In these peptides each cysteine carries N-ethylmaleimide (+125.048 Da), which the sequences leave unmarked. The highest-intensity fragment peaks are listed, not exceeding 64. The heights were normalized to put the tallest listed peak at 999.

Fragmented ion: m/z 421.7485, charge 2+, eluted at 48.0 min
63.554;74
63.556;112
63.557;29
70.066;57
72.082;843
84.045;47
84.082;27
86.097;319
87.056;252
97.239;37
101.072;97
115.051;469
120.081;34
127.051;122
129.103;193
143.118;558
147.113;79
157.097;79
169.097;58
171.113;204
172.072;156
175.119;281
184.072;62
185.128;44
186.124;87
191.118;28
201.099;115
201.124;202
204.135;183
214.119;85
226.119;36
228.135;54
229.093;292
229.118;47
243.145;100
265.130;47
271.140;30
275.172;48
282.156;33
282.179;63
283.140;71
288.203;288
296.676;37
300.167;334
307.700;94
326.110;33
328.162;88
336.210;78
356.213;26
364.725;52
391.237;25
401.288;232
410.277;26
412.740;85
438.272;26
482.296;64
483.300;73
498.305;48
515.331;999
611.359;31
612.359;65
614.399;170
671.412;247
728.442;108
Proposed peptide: GGGGVNLLR
Reliability: very high, 99%
Alternatives: none close
Backbone bonds with an ion: 7 of 8
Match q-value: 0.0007
Source protein: Rab proteins geranylgeranyltransferase component A (Rep, Q9V8W3)
Location: 344-352
Taxon: Drosophila melanogaster
Annotation:
- 175.119: y1
- 288.203: y2
- 401.288: y3
- 515.331: y4
- 614.399: y5
- 307.700: y5++
- 336.210: y6++
- 728.442: y7
- 364.725: y7++
- 115.051: b2
- 172.072: b3
- 229.093: b4
- 328.162: b5
- 498.305: y4-NH3
- 356.213: y7-NH3++
- 87.056: a2
- 201.099: a4
- 300.167: a5
- 412.740: p-H2O++
- 129.103: internal-GV-CO
- 157.097: internal-GV
- 186.124: internal-VN-CO
- 214.119: internal-VN
- 228.135: internal-NL
- 271.140: internal-GVN
- 72.082: imm V
- 86.097: imm L/I

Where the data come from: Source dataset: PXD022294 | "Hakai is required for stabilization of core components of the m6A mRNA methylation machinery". Biological source: Drosophila melanogaster. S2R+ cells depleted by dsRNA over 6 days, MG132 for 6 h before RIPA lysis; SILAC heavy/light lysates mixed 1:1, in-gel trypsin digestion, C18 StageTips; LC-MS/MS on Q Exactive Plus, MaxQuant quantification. The sample: strain: S2R+; material: cells; silac mix: Hakai knockdown (heavy) vs lacZ control knockdown (light), forward. The proteins underwent trypsin digestion. Recorded with HCD fragmentation (instrument: Q Exactive Plus).